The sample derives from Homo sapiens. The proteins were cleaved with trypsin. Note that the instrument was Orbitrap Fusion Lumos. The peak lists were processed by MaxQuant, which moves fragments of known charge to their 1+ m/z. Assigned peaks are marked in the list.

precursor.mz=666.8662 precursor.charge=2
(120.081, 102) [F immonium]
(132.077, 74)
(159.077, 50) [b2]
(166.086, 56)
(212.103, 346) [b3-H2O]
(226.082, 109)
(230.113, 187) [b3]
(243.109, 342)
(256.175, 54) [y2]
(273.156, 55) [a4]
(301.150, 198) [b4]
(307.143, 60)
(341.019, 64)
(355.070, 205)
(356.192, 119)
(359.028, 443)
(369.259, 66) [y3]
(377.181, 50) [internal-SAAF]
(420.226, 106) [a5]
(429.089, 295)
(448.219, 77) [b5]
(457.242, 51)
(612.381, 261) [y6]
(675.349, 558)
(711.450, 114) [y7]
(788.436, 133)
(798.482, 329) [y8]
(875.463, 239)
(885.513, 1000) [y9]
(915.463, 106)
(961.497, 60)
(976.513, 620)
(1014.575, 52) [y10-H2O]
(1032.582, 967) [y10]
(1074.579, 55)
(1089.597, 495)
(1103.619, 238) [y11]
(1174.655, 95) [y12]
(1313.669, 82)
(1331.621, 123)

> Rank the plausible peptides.
ASAAFSSVGSVITK[Label:13C(6)15N(2)]
Confidence: very strong, 99%
Close rivals: none

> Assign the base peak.
m/z 885.513 is y9: the last 9 residues (SSVGSVITK), charge 1+.

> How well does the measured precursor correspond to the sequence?
We calculate m/z 666.8661, so the error is +0.2 ppm.